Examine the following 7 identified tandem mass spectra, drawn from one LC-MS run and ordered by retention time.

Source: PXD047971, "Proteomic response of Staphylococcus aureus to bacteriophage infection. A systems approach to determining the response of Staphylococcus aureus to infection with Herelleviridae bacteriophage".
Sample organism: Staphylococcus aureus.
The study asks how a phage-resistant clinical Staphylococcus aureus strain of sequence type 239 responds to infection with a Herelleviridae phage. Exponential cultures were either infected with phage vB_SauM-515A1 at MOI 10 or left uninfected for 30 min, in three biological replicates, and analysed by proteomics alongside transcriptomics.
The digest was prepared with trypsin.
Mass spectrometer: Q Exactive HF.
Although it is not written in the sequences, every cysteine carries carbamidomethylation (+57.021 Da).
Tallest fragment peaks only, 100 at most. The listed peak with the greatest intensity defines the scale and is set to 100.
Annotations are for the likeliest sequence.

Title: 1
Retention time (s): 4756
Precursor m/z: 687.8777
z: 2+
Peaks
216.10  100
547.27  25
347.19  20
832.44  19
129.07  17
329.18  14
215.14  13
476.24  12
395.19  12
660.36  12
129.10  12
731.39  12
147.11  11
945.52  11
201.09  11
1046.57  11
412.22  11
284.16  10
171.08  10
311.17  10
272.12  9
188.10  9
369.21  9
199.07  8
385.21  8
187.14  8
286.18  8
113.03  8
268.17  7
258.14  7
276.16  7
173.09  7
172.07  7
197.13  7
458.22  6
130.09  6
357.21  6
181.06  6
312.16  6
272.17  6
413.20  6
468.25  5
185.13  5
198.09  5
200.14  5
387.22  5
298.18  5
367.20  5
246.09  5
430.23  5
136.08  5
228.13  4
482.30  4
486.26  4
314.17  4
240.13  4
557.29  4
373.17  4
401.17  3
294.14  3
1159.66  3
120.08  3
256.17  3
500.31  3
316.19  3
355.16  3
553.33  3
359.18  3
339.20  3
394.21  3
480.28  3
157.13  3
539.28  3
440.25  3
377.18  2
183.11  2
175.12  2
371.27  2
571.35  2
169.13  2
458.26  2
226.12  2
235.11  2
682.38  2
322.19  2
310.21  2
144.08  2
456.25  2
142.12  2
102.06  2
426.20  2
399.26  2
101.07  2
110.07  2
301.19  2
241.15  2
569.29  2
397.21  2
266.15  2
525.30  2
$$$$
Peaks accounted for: 147.11 -> y1+, 276.16 -> y2+, 347.19 -> y3+, 476.24 -> y4+, 547.27 -> y5+, 660.36 -> y6+, 731.39 -> y7+, 832.44 -> y8+, 945.52 -> y9+, 1046.57 -> y10+, 1159.66 -> y11+, 216.10 -> b2+, 329.18 -> b3+, 430.23 -> b4+, 129.10 -> y1-H2O+, 130.09 -> y1-NH3+, 258.14 -> y2-H2O+, 458.22 -> y4-H2O+, 198.09 -> b2-H2O+, 199.07 -> b2-NH3+, 311.17 -> b3-H2O+, 312.16 -> b3-NH3+, 412.22 -> b4-H2O+, 413.20 -> b4-NH3+, 525.30 -> b5-H2O+, 188.10 -> a2+, 301.19 -> a3+, 157.13 -> int. AI-CO, 173.09 -> int. TA, 185.13 -> int. AI, 187.14 -> int. LT-CO, 197.13 -> int. LT-H2O, 200.14 -> int. NL-CO, 201.09 -> int. AE, 215.14 -> int. LT, 228.13 -> int. NL, 256.17 -> int. AIA, 268.17 -> int. LTA-H2O, 272.12 -> int. AEA, 286.18 -> int. LTA, 298.18 -> int. TLT-H2O, 314.17 -> int. IAE, 316.19 -> int. TLT, 357.21 -> int. TAIA, 385.21 -> int. AIAE, 387.22 -> int. TLTA, 399.26 -> int. LTAI, 401.17 -> int. AEAE, 102.06 -> imm E
Plausible peptides:
1. TNLTLTAIAEAEK (firm)
Source protein: Trigger factor (tig, P66934); Measured neutral mass: 1373.741 Da; Order taken from the database: T1-N2

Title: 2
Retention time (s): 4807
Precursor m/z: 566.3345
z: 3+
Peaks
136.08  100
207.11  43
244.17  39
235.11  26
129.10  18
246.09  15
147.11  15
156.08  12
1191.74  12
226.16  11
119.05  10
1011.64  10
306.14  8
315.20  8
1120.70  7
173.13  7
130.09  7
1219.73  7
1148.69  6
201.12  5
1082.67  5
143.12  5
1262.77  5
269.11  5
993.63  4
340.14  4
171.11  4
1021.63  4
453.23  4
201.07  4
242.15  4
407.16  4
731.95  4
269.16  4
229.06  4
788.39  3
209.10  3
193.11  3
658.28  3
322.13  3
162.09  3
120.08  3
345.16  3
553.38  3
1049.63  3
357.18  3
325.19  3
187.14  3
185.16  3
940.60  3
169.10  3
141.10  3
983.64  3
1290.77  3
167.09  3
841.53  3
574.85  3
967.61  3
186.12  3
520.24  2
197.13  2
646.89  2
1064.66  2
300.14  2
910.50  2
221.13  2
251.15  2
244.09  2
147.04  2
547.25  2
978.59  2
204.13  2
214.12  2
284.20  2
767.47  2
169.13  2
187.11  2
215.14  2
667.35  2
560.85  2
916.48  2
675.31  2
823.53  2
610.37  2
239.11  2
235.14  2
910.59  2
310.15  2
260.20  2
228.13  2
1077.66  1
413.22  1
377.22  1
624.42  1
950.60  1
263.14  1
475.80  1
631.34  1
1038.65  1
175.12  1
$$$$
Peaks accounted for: 147.11 -> y1+, 244.17 -> y2+, 315.20 -> y3+, 646.89 -> y11++, 731.95 -> y13++, 767.47 -> y14++, 235.11 -> b2+, 306.14 -> b3+, 129.10 -> y1-H2O+, 130.09 -> y1-NH3+, 226.16 -> y2-H2O+, 325.19 -> y6-NH3++, 207.11 -> a2+, 141.10 -> int. AP-CO, 143.12 -> int. AV-CO, 169.10 -> int. AP, 171.11 -> int. AV, 187.14 -> int. LT-CO, 197.13 -> int. LT-H2O, 209.10 -> int. HA, 215.14 -> int. LT, 239.11 -> int. TH, 242.15 -> int. AAV, 284.20 -> int. AVL, 310.15 -> int. THA, 667.35 -> int. PFLTHA, 120.08 -> imm F, 136.08 -> imm Y
Plausible peptides:
1. YAAVLLRPFLTHAPK (firm)
Source protein: Methionine--tRNA ligase (metG, P67578); Measured neutral mass: 1695.982 Da; Order taken from the database: L5-H12

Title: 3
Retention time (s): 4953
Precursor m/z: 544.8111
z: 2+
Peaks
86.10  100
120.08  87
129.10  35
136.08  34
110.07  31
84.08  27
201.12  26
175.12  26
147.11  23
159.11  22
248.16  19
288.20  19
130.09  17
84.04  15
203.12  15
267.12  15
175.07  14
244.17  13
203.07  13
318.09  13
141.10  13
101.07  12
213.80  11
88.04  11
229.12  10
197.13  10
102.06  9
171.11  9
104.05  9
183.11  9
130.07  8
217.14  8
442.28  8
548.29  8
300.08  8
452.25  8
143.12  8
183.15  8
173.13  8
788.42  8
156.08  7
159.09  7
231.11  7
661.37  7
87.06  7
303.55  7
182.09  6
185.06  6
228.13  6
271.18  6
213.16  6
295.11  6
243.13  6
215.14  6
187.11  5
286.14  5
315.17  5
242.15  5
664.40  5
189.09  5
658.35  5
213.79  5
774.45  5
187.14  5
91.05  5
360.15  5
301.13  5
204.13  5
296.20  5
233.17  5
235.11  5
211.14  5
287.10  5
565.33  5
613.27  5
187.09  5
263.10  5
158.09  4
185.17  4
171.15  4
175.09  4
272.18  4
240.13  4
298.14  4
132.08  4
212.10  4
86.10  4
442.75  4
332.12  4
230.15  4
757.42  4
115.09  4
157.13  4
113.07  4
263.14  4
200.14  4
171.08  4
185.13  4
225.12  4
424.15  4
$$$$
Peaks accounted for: 175.12 -> y1+, 288.20 -> y2+, 548.29 -> y4+, 661.37 -> y5+, 774.45 -> y6+, 187.11 -> b2+, 315.17 -> b3+, 158.09 -> y1-NH3+, 271.18 -> y2-NH3+, 757.42 -> y6-NH3+, 442.75 -> y7-H2O++, 298.14 -> b3-NH3+, 159.11 -> a2+, 84.04 -> imm E-H2O, 86.10 -> imm L/I, 101.07 -> imm Q, 102.06 -> imm E, 104.05 -> imm M
Plausible peptides:
1. SVQLIMEIR (firm)
Measured neutral mass: 1087.608 Da; Order taken from the database: S1-V2, M6-E7

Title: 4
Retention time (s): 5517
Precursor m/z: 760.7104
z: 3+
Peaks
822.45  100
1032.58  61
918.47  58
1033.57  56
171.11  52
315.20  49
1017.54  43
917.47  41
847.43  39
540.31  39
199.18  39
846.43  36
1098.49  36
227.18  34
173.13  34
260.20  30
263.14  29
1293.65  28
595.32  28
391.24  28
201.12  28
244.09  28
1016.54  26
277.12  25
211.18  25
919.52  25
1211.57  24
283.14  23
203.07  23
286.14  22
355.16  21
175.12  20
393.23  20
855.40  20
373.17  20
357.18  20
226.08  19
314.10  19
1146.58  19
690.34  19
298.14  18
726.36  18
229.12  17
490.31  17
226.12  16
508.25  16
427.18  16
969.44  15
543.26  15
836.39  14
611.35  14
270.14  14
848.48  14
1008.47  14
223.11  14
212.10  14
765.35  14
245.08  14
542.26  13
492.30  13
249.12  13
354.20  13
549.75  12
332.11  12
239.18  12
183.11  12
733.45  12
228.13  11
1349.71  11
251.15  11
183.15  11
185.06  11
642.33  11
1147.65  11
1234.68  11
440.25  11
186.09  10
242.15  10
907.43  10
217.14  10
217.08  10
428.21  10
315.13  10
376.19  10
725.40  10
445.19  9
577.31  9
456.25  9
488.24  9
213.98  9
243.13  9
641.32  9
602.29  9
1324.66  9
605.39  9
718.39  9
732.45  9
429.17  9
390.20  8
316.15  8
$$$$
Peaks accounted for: 175.12 -> y1+, 488.24 -> y4+, 602.29 -> y5+, 765.35 -> y6+, 836.39 -> y7+, 907.43 -> y8+, 1008.47 -> y9+, 1293.65 -> y12+, 201.12 -> b2+, 183.11 -> b2-H2O+, 270.14 -> b3-H2O+, 173.13 -> a2+
Plausible peptides:
1. VTSISPGMVDTAITAAYNPTDR (good)
Measured neutral mass: 2279.109 Da; Order taken from the database: V1-T2, S3-D10, T11-I13, P19-D21
Another precursor seems to contribute: ILFEVAGVSEEVAR [z=2] - 227.18 -> b2+, 690.34 -> y6+, 846.43 -> y8+, 917.47 -> y9+, 1016.54 -> y10+

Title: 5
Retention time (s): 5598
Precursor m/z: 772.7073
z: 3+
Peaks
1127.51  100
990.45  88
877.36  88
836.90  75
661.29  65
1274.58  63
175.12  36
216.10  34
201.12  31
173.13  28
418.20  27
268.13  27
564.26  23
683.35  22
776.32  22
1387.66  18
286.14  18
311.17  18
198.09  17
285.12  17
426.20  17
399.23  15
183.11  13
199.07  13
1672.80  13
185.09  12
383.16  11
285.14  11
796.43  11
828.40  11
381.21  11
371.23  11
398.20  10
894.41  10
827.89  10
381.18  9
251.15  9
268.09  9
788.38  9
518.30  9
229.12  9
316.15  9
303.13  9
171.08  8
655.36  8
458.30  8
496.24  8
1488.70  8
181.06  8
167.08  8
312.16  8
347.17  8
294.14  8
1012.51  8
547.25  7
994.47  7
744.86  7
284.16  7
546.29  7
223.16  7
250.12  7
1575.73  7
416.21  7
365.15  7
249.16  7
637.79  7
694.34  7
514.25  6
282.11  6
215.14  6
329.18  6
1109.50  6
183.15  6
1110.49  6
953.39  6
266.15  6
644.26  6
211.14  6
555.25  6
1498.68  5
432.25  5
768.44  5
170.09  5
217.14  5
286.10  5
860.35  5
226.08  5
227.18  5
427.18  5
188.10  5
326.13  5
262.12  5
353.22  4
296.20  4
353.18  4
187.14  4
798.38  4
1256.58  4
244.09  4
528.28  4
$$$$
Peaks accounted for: 175.12 -> y1+, 347.17 -> y3+, 418.20 -> y4+, 547.25 -> y5+, 661.29 -> y6+, 776.32 -> y7+, 877.36 -> y8+, 990.45 -> y9+, 1127.51 -> y10+, 564.26 -> y10++, 1274.58 -> y11+, 637.79 -> y11++, 1387.66 -> y12+, 694.34 -> y12++, 1488.70 -> y13+, 744.86 -> y13++, 1575.73 -> y14+, 788.38 -> y14++, 1672.80 -> y15+, 836.90 -> y15++, 894.41 -> y16++, 994.47 -> y18++, 201.12 -> b2+, 329.18 -> b3+, 416.21 -> b4+, 644.26 -> y6-NH3+, 860.35 -> y8-NH3+, 1109.50 -> y10-H2O+, 1110.49 -> y10-NH3+, 555.25 -> y10-H2O++, 827.89 -> y15-H2O++, 183.11 -> b2-H2O+, 311.17 -> b3-H2O+, 312.16 -> b3-NH3+, 398.20 -> b4-H2O+, 173.13 -> a2+, 167.08 -> int. PS-H2O, 185.09 -> int. PS, 187.14 -> int. TL-CO, 188.10 -> int. SQ-CO, 198.09 -> int. SQ-H2O, 215.14 -> int. TL, 216.10 -> int. SQ, 223.16 -> int. HL-CO, 226.08 -> int. NE-H2O, 229.12 -> int. LD, 244.09 -> int. NE, 251.15 -> int. HL, 268.13 -> int. PST-H2O, 285.12 -> int. SQS-H2O, 285.14 -> int. FH, 286.14 -> int. PST, 303.13 -> int. SQS, 316.15 -> int. SLD, 399.23 -> int. PSTL, 546.29 -> int. PSTLF, 683.35 -> int. PSTLFH, 828.40 -> y15-H2O++ 13C
Plausible peptides:
1. LSQSLDPSTLFHLTDNEAGDR (firm)
Measured neutral mass: 2315.100 Da; Order taken from the database: L1-S2, G19-D20

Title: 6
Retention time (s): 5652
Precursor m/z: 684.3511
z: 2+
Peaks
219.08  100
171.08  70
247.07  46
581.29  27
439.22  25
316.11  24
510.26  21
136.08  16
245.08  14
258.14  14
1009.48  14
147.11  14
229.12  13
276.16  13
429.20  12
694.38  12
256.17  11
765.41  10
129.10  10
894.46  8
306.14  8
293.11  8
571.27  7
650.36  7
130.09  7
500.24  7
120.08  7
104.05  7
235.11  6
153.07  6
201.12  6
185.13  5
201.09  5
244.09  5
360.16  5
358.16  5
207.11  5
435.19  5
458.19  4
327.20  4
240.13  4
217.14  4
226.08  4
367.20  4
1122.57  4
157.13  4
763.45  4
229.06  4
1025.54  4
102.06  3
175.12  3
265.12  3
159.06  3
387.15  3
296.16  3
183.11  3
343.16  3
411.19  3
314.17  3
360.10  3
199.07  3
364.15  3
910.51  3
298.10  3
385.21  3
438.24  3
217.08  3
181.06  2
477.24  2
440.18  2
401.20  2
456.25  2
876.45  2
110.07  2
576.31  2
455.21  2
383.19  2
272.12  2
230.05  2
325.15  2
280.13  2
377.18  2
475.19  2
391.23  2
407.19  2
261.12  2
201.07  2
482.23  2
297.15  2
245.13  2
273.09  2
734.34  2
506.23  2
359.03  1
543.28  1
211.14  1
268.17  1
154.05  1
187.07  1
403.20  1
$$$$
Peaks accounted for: 175.12 -> y1+, 650.36 -> y6+, 763.45 -> y7+, 910.51 -> y8+, 1025.54 -> y9+, 244.09 -> b2+, 343.16 -> b3+, 458.19 -> b4+, 226.08 -> b2-H2O+, 325.15 -> b3-H2O+, 440.18 -> b4-H2O+, 102.06 -> a1+, 120.08 -> imm F
Plausible peptides:
1. ENVDFIAASFVR (good)
Source protein: Pyruvate kinase (pyk, Q99TG5); Measured neutral mass: 1366.688 Da; Order taken from the database: E1-N2, A7-V11
Another precursor seems to contribute: DMLDEAIAAYEK [z=2] - 147.11 -> y1+, 247.07 -> b2+, 276.16 -> y2+, 360.16 -> b3+, 439.22 -> y3+, 475.19 -> b4+, 510.26 -> y4+, 581.29 -> y5+, 694.38 -> y6+, 765.41 -> y7+, 894.46 -> y8+, 1009.48 -> y9+, 1122.57 -> y10+

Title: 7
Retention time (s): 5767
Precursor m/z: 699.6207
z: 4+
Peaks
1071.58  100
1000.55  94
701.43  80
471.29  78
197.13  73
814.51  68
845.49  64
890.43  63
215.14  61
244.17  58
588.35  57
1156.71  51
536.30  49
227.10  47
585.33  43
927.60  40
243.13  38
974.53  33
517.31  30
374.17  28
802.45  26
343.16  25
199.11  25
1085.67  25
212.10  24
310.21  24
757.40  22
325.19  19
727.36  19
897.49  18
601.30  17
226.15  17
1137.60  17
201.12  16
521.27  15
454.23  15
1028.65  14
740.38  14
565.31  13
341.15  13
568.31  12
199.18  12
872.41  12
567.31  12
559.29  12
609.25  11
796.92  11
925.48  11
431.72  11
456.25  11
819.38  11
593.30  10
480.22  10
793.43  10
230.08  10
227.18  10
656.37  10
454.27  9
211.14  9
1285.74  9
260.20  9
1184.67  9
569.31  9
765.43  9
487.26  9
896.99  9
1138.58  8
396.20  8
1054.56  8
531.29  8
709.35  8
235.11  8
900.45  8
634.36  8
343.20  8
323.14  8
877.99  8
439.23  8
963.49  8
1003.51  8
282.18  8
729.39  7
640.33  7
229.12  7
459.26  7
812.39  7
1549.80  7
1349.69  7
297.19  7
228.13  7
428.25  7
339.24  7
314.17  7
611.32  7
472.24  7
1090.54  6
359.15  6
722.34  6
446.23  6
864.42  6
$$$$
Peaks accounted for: 244.17 -> y2+, 521.27 -> y5+, 634.36 -> y6+, 802.45 -> y8+, 1000.55 -> y10+, 1137.60 -> y11+, 569.31 -> y11++, 740.38 -> y14++, 796.92 -> y15++, 896.99 -> y17++, 282.18 -> b3+, 640.33 -> b6+, 727.36 -> b7+, 890.43 -> b8+, 1003.51 -> b9+, 1090.54 -> b10+, 226.15 -> y2-H2O+, 197.13 -> b4-NH3++, 709.35 -> b7-H2O+, 872.41 -> b8-H2O+, 228.13 -> int. LGG, 339.24 -> int. PLK, 343.16 -> int. IDN, 359.15 -> int. KDD, 454.27 -> int. PLKD, 456.25 -> int. LIDN, 480.22 -> int. DNLH, 559.29 -> int. PALGGY, 897.49 -> y17++ 13C
Plausible peptides:
1. APLKDDSYISLIDNLHPTPALGGYPK (firm)
Measured neutral mass: 2794.454 Da; Order taken from the database: A1-L3, K4-D6, D13-L15, P17-T18, P19-A20, G22-Y24, P25-K26
Another precursor seems to contribute: IEAGTLLIAGAITR [z=2] - 243.13 -> b2+, 314.17 -> b3+, 472.24 -> b5+, 517.31 -> y5+, 588.35 -> y6+, 701.43 -> y7+, 814.51 -> y8+, 927.60 -> y9+, 1028.65 -> y10+, 1085.67 -> y11+, 1156.71 -> y12+